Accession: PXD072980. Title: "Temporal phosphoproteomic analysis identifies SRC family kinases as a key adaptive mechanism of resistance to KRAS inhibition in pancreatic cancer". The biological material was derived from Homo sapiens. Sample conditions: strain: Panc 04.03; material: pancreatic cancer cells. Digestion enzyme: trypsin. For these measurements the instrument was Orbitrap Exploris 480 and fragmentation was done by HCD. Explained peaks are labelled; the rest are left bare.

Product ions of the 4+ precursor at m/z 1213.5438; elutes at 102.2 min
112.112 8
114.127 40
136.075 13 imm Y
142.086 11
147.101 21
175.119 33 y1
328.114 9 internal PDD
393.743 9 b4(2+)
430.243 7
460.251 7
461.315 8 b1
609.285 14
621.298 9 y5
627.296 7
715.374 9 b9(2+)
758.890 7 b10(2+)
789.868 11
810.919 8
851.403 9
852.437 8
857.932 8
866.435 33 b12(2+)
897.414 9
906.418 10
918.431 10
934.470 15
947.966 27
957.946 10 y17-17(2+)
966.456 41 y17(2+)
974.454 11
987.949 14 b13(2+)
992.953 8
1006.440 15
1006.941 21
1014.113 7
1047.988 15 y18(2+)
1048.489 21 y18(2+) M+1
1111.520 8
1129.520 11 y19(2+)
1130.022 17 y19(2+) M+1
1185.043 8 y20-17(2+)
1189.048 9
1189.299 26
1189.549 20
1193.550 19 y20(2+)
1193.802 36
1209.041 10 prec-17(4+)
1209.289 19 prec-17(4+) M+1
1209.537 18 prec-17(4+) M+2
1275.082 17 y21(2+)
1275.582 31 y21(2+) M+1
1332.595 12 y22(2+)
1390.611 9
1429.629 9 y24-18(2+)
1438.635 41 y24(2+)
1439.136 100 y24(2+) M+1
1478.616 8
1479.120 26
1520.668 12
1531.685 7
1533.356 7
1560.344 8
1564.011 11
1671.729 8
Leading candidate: [TMTpro]-RVPEYYGPYSSQY[Phospho]PDDYQYYPPGVRPESIC[Carbamidomethyl]SMPAYDR selected as M+1 [medium]; else [TMTpro]-RVPEYYGPYSSQYPDDY[Phospho]QYYPPGVRPESIC[Carbamidomethyl]SMPAYDR selected as M+1 [very low]
The fragments leave the site open.
Neutral mass: 4850.146 Da (M+1 peak)